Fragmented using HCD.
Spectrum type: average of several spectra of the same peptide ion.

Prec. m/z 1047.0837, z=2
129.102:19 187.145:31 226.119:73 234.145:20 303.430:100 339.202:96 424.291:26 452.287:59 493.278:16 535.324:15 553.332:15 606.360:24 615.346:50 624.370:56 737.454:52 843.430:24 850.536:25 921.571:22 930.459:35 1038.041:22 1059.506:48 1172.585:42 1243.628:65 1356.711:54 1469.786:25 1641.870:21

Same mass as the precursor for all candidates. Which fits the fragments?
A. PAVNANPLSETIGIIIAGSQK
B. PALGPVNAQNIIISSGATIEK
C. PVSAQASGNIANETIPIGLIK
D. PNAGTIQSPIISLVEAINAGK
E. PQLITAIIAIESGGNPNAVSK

E, which is PQLITAIIAIESGGNPNAVSK.

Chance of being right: 0.99
Matched peaks:
y2: 234.145
y6: 615.346
y9: 843.430
y10: 930.459
y11: 1059.506
y12: 1172.585
y13: 1243.628
y14: 1356.711
y15: 1469.786
y17: 1641.870
b2: 226.119
b3: 339.202
b4: 452.287
b5: 553.332
b6: 624.370
b7: 737.454
b8: 850.536
b9: 921.571
y1-H2O: 129.102
b5-H2O: 535.324
b6-H2O: 606.360
a4: 424.291